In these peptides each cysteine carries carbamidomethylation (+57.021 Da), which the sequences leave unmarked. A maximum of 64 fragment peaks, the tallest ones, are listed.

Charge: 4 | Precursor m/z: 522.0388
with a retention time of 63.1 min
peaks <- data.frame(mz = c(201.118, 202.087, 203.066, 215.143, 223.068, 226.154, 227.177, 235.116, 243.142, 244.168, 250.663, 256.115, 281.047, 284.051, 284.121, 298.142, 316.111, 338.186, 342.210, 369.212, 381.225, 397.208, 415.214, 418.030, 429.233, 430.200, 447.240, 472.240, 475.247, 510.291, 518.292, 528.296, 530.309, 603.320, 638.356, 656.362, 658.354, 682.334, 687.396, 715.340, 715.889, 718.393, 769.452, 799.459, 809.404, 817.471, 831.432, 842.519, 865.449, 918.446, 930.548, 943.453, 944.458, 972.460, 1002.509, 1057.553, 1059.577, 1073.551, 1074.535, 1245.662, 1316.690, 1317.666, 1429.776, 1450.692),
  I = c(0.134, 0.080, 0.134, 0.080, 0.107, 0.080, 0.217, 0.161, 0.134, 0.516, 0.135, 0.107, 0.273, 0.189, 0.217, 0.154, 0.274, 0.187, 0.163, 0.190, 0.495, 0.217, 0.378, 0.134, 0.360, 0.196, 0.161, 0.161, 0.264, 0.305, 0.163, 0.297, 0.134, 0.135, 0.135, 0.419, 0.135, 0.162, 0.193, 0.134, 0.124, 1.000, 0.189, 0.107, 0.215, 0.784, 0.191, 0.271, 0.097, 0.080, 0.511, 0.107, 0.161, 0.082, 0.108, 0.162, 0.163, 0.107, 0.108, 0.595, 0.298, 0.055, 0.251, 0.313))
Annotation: 203.066 = int. DS, 226.154 = y2-H2O, 227.177 = b2, 244.168 = y2, 381.225 = y3, 429.233 = b4, 510.291 = b5-H2O, 518.292 = y4, 528.296 = b5, 530.309 = y9 2+, 638.356 = b6-H2O, 656.362 = b6, 718.393 = y6, 769.452 = b7, 799.459 = y7-H2O, 817.471 = y7, 930.548 = y8, 1059.577 = y9, 1245.662 = y11, 1316.690 = y12, 1429.776 = y13
Interpretation: IIDSVQLAGEELVSLHHPK
Confidence: 0.99
Next best: nothing close
Chemical formula: C93H153N25O29
Share of listed intensity explained: 50%
Observed mass: 2084.126 Da
Residues the ladder does not order: D3-S4, G9-E10, S14-L15, P18-K19

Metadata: Organism(s): Oncorhynchus mykiss. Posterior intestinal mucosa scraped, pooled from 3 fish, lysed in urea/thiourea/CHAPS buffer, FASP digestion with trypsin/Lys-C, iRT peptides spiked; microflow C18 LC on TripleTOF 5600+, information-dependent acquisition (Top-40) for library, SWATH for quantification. Recorded for this sample: material: posterior intestinal mucosa; treatment: Yersinia ruckeri biotype 1 (CSF007-82) bath exposure; time: 3 days post exposure; extract: FASP tryptic digest. Digest: trypsin. Instrument of acquisition: TripleTOF 5600.